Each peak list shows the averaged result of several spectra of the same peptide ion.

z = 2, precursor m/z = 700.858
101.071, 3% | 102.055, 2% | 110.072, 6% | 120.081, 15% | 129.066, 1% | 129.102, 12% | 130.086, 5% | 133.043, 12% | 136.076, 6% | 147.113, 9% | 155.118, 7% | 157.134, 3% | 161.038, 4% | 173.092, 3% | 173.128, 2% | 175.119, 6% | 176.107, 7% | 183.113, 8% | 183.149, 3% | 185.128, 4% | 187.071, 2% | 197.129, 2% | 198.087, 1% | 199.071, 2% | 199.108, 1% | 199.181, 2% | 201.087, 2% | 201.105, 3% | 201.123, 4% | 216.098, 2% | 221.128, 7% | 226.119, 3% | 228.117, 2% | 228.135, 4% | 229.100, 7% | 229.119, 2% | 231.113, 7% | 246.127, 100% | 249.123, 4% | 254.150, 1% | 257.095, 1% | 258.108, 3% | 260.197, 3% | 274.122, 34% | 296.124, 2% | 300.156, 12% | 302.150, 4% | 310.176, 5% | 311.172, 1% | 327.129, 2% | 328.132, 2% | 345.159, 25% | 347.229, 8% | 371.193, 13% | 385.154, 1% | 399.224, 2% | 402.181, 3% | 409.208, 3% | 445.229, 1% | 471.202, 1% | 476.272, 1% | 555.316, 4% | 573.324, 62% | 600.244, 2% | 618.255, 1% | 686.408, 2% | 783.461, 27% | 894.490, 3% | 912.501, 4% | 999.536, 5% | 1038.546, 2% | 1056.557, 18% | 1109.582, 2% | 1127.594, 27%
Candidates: {"C[+57.0215]LAGSEPIPESLK": 0.99}
Modifications: carbamidomethylation on C1
Chemical formula: C60H101N15O21S
Cleavages seen: 11 of 12
Source protein: Uncharacterized protein YbiB (ybiB, P30177)
Residues: 281-293
Order taken from the database: C1-L2
Marked peaks:
* 147.113 = y1
* 260.197 = y2
* 347.229 = y3
* 476.272 = y4
* 573.324 = y5
* 686.408 = y6
* 783.461 = y7
* 912.501 = y8
* 999.536 = y9
* 1056.557 = y10
* 1127.594 = y11
* 274.122 = b2
* 345.159 = b3
* 402.181 = b4
* 618.255 = b6
* 129.102 = y1-H2O
* 130.086 = y1-NH3
* 555.316 = y5-H2O
* 894.490 = y8-H2O
* 1038.546 = y10-H2O
* 1109.582 = y11-H2O
* 471.202 = b5-H2O
* 600.244 = b6-H2O
* 133.043 = a1
* 246.127 = a2
* 101.071 = internal-AG-CO
* 129.066 = internal-AG
* 157.134 = internal-LA-CO
* 173.128 = internal-SL-CO
* 183.113 = internal-SL-H2O
* 185.128 = internal-LA
* 198.087 = internal-AGS-H2O
* 201.123 = internal-SL
* 216.098 = internal-AGS
* 102.055 = imm E

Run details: Sampled organism(s): Escherichia coli. The data were collected using HCD fragmentation.